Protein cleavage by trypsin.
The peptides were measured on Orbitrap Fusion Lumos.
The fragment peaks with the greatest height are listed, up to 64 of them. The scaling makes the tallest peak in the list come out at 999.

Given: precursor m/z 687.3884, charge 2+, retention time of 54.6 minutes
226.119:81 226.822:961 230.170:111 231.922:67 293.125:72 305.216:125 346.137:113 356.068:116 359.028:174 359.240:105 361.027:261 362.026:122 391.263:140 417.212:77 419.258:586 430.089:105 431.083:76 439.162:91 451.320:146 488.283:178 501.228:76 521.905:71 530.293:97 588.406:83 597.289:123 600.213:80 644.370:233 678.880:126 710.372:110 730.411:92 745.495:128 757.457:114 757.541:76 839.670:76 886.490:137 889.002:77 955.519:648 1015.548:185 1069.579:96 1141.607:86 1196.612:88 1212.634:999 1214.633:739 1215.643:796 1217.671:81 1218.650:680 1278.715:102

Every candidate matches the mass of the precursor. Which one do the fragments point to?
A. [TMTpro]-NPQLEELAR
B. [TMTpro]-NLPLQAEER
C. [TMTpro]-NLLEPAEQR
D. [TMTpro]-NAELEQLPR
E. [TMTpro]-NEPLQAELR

Option A, [TMTpro]-NPQLEELAR. b and y ions matched to peaks: 9 for A, 2 for B, 2 for C, 2 for D and 4 for E.

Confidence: 99%
Annotation: tag ion = 305.216 | y3 = 359.240 | a1 = 391.263 | b1 = 419.258 | y4 = 488.283 | int PQLEE = 597.289 | b3 = 644.370 | precursor-NH3++ = 678.880 | int PQLEEL = 710.372 | y6 = 730.411 | b4 = 757.457 | b5 = 886.490 | y8 = 955.519 | b6 = 1015.548